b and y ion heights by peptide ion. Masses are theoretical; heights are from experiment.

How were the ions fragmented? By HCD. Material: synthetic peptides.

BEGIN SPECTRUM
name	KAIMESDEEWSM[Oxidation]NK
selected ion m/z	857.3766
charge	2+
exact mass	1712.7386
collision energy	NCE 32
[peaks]
• mz=261.156, h=100, label=y2
• mz=313.223, h=73, label=b3
• mz=495.223, h=60, label=y4
• mz=1141.447, h=60, label=y9
• mz=1401.530, h=60, label=y11
• mz=1033.451, h=53, label=b9
• mz=1270.489, h=53, label=y10
• mz=200.139, h=47, label=b2
• mz=573.307, h=47, label=b5
• mz=681.302, h=47, label=y5
• mz=444.264, h=40, label=b4
• mz=147.113, h=33, label=y1
• mz=775.365, h=33, label=b7
• mz=408.191, h=27, label=y3
• mz=939.388, h=27, label=y7
• mz=1219.530, h=27, label=b10
• mz=810.345, h=20, label=y6
• mz=904.408, h=20, label=b8
• mz=1054.415, h=20, label=y8
• mz=1514.614, h=20, label=y12
• mz=1585.651, h=20, label=y13
• mz=1306.562, h=7, label=b11
END SPECTRUM

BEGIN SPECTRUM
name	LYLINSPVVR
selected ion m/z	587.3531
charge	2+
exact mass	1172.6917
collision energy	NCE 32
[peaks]
• mz=671.383, h=100, label=y6
• mz=277.155, h=95, label=b2
• mz=784.468, h=78, label=y7
• mz=897.552, h=78, label=y8
• mz=390.239, h=28, label=b3
• mz=557.341, h=23, label=y5
• mz=470.309, h=17, label=y4
• mz=175.119, h=8, label=y1
• mz=1060.615, h=7, label=y9
• mz=274.187, h=2, label=y2
• mz=392.737, h=1, label=y7 2+
END SPECTRUM

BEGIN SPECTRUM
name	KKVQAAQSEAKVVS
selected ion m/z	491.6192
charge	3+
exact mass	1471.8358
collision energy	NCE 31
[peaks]
• mz=129.102, h=100, label=b2 2+
• mz=634.870, h=72, label=b12 2+
• mz=719.393, h=58, label=y7
• mz=106.050, h=54, label=y1
• mz=503.319, h=36, label=y5
• mz=585.336, h=35, label=b11 2+
• mz=684.404, h=29, label=b13 2+
• mz=313.703, h=25, label=b6 2+
• mz=205.118, h=24, label=y2
• mz=555.361, h=20, label=b5
• mz=632.361, h=19, label=y6
• mz=754.457, h=15, label=b7
• mz=278.184, h=14, label=b5 2+
• mz=377.732, h=13, label=b7 2+
• mz=484.324, h=12, label=b4
• mz=847.452, h=12, label=y8
• mz=1041.569, h=12, label=b10
• mz=356.266, h=11, label=b3
• mz=521.288, h=11, label=b10 2+
• mz=257.197, h=9, label=b2
• mz=432.282, h=9, label=y4
• mz=485.769, h=9, label=b9 2+
• mz=421.248, h=5, label=b8 2+
• mz=424.230, h=5, label=y8 2+
• mz=304.187, h=4, label=y3
END SPECTRUM

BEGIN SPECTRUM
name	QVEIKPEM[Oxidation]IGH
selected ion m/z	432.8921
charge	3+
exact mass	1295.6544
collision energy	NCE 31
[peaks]
• mz=156.077, h=100, label=y1
• mz=699.313, h=98, label=y6
• mz=414.208, h=71, label=y7 2+
• mz=350.160, h=44, label=y6 2+
• mz=213.098, h=40, label=y2
• mz=326.182, h=20, label=y3
• mz=535.271, h=20, label=y9 2+
• mz=470.750, h=15, label=y8 2+
• mz=473.218, h=15, label=y4
• mz=827.408, h=9, label=y7
• mz=228.134, h=7, label=b2
• mz=602.260, h=7, label=y5
• mz=571.300, h=5, label=b10 2+
• mz=584.805, h=5, label=y10 2+
END SPECTRUM

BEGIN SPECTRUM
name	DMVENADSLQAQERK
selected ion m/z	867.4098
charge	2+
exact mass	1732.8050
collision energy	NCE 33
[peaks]
• mz=247.075, h=100, label=b2
• mz=1074.554, h=53, label=y9
• mz=959.527, h=52, label=y8
• mz=1259.634, h=44, label=y11
• mz=1388.676, h=38, label=y12
• mz=1145.591, h=34, label=y10
• mz=759.411, h=32, label=y6
• mz=631.352, h=31, label=y5
• mz=346.143, h=30, label=b3
• mz=872.495, h=18, label=y7
• mz=630.321, h=16, label=y11 2+
• mz=694.842, h=16, label=y12 2+
• mz=560.315, h=15, label=y4
• mz=744.376, h=14, label=y13 2+
• mz=303.214, h=13, label=y2
• mz=660.266, h=12, label=b6
• mz=475.186, h=10, label=b4
• mz=432.257, h=8, label=y3
• mz=1487.745, h=6, label=y13
• mz=480.267, h=5, label=y8 2+
• mz=573.299, h=5, label=y10 2+
• mz=589.229, h=4, label=b5
• mz=809.896, h=4, label=y14 2+
• mz=537.781, h=3, label=y9 2+
• mz=147.113, h=2, label=y1
• mz=862.325, h=2, label=b8
• mz=775.293, h=1, label=b7
END SPECTRUM

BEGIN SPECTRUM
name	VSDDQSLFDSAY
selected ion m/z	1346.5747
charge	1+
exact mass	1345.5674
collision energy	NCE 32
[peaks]
• mz=417.162, h=100, label=b4
• mz=545.220, h=77, label=b5
• mz=632.252, h=69, label=b6
• mz=745.336, h=44, label=b7
• mz=187.108, h=41, label=b2
• mz=302.135, h=34, label=b3
• mz=253.118, h=26, label=y2
• mz=182.081, h=15, label=y1
• mz=892.405, h=11, label=b8
• mz=340.150, h=10, label=y3
• mz=602.246, h=10, label=y5
• mz=455.177, h=9, label=y4
• mz=1007.432, h=8, label=b9
• mz=1094.464, h=3, label=b10
• mz=715.330, h=2, label=y6
END SPECTRUM

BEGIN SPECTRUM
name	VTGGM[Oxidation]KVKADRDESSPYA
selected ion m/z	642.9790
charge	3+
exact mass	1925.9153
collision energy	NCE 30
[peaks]
• mz=789.383, h=100, label=b15 2+
• mz=350.171, h=22, label=y3
• mz=863.907, h=16, label=y16 2+
• mz=919.441, h=16, label=b17 2+
• mz=201.123, h=13, label=b2
• mz=914.431, h=12, label=y17 2+
• mz=253.118, h=6, label=y2
• mz=745.867, h=4, label=b14 2+
• mz=837.909, h=3, label=b16 2+
• mz=590.297, h=2, label=b6
• mz=637.830, h=2, label=b12 2+
• mz=702.351, h=2, label=b13 2+
• mz=437.203, h=1, label=y4
• mz=835.396, h=1, label=y15 2+
• mz=1110.470, h=1, label=y10
END SPECTRUM

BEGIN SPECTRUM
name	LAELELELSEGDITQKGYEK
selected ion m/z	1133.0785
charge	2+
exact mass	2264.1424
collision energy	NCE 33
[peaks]
• mz=1354.649, h=100, label=y12
• mz=314.171, h=96, label=b3
• mz=556.298, h=70, label=b5
• mz=1138.574, h=66, label=y10
• mz=496.240, h=64, label=y4
• mz=1467.733, h=47, label=y13
• mz=624.335, h=46, label=y5
• mz=798.424, h=45, label=b7
• mz=427.255, h=44, label=b4
• mz=853.441, h=42, label=y7
• mz=185.128, h=41, label=b2
• mz=1267.616, h=41, label=y11
• mz=669.382, h=28, label=b6
• mz=966.525, h=28, label=y8
• mz=752.394, h=24, label=y6
• mz=1596.775, h=22, label=y14
• mz=911.508, h=10, label=b8
• mz=276.155, h=9, label=y2
• mz=734.370, h=9, label=y13 2+
• mz=855.433, h=8, label=y15 2+
• mz=147.113, h=7, label=y1
• mz=919.955, h=7, label=y16 2+
END SPECTRUM

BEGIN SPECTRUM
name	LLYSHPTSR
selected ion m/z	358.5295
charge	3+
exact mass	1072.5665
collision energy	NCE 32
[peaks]
• mz=460.251, h=100, label=y4
• mz=684.342, h=19, label=y6
• mz=299.159, h=17, label=y5 2+
• mz=597.310, h=10, label=y5
• mz=342.675, h=7, label=y6 2+
• mz=424.206, h=7, label=y7 2+
• mz=363.199, h=6, label=y3
• mz=175.119, h=5, label=y1
• mz=230.629, h=4, label=y4 2+
• mz=847.406, h=4, label=y7
• mz=480.749, h=3, label=y8 2+
• mz=227.175, h=2, label=b2
• mz=262.151, h=2, label=y2
END SPECTRUM

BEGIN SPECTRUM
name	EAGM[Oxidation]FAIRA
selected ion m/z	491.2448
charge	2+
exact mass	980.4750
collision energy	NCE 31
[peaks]
• mz=577.346, h=100, label=y5
• mz=430.277, h=65, label=y4
• mz=359.240, h=29, label=y3
• mz=246.156, h=22, label=y2
• mz=781.403, h=22, label=y7
• mz=362.694, h=8, label=y6 2+
• mz=852.440, h=8, label=y8
• mz=258.108, h=6, label=b3
• mz=201.087, h=5, label=b2
• mz=724.381, h=5, label=y6
END SPECTRUM

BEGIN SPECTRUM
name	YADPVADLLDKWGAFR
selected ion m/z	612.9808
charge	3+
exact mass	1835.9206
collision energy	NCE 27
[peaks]
• mz=744.404, h=100, label=y13 2+
• mz=801.917, h=77, label=y14 2+
• mz=235.108, h=32, label=b2
• mz=837.436, h=27, label=y15 2+
• mz=350.135, h=25, label=b3
• mz=646.343, h=18, label=y11 2+
• mz=695.878, h=10, label=y12 2+
• mz=450.246, h=6, label=y4
• mz=636.325, h=6, label=y5
• mz=610.825, h=5, label=y10 2+
• mz=764.420, h=5, label=y6
• mz=879.447, h=5, label=y7
• mz=553.311, h=4, label=y9 2+
• mz=992.531, h=3, label=y8
• mz=1291.679, h=3, label=y11
• mz=382.714, h=2, label=y6 2+
• mz=1105.615, h=2, label=y9
• mz=1220.642, h=2, label=y10
• mz=175.119, h=1, label=y1
• mz=496.769, h=1, label=y8 2+
END SPECTRUM

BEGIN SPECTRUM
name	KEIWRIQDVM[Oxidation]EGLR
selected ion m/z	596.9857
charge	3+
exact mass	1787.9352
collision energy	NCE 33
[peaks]
• mz=830.927, h=100, label=y13 2+
• mz=766.406, h=96, label=y12 2+
• mz=175.119, h=53, label=y1
• mz=709.864, h=49, label=y11 2+
• mz=345.224, h=43, label=y3
• mz=557.308, h=26, label=b4
• mz=584.827, h=21, label=b9 2+
• mz=474.267, h=19, label=y4
• mz=535.293, h=19, label=b8 2+
• mz=720.371, h=19, label=y6
• mz=258.145, h=15, label=b2
• mz=371.229, h=13, label=b3
• mz=621.302, h=13, label=y5
• mz=616.824, h=11, label=y10 2+
• mz=288.203, h=6, label=y2
• mz=357.208, h=6, label=b5 2+
• mz=835.398, h=6, label=y7
• mz=477.780, h=4, label=b7 2+
• mz=713.409, h=4, label=b5
• mz=963.456, h=4, label=y8
• mz=279.158, h=2, label=b4 2+
• mz=658.345, h=2, label=b10 2+
• mz=1069.579, h=2, label=b8
• mz=1076.541, h=2, label=y9
END SPECTRUM

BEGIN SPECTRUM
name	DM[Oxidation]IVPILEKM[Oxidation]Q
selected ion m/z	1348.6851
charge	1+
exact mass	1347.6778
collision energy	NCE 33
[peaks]
• mz=874.470, h=100, label=y7
• mz=376.154, h=98, label=b3
• mz=263.070, h=76, label=b2
• mz=422.207, h=50, label=y3
• mz=475.222, h=44, label=b4
• mz=664.333, h=28, label=y5
• mz=551.249, h=27, label=y4
• mz=294.112, h=24, label=y2
• mz=685.359, h=9, label=b6
• mz=927.486, h=9, label=b8
• mz=572.275, h=7, label=b5
• mz=798.443, h=7, label=b7
• mz=973.539, h=7, label=y8
• mz=1202.616, h=6, label=b10
• mz=147.076, h=4, label=y1
• mz=1086.623, h=2, label=y9
END SPECTRUM